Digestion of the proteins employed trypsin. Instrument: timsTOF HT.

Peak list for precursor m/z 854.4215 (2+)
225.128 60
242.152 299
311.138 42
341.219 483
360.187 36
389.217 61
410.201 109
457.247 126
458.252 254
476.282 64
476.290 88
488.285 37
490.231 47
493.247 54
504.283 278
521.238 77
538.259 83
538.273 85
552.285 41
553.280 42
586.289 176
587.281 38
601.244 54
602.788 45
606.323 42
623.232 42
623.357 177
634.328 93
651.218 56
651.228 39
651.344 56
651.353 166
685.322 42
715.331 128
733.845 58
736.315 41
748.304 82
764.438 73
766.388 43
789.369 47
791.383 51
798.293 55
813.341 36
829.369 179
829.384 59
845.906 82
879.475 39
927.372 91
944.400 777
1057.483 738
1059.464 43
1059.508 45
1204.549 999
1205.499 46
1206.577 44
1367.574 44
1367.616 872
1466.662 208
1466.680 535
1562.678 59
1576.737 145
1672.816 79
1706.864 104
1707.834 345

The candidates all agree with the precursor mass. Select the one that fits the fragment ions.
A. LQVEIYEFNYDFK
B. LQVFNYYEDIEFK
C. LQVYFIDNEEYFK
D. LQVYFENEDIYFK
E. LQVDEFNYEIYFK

C: LQVYFIDNEEYFK.

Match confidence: 99%
Annotation: 1204.549: y9 | 1367.616: y10 | 944.400: y7 | 1057.483: y8 | 1466.680: y11 | 341.219: b3 | 1707.834: precursor | 242.152: b2 | 504.283: b4 | 829.369: y6 | 623.357: a5 | 586.289: y4 | 651.353: b5 | 1576.737: y12-H2O | 715.331: y5 | 457.247: y3 | 634.328: b5-NH3 | 927.372: y7-NH3 | 476.290: a4 | 845.906: precursor-NH3^2+ | 764.438: b6 | 225.128: b2-NH3 | 733.845: y11^2+ | 789.369: y12-NH3^2+ | 490.231: internal FIDN | 602.788: y9^2+ | 311.138: internal YF | 879.475: b7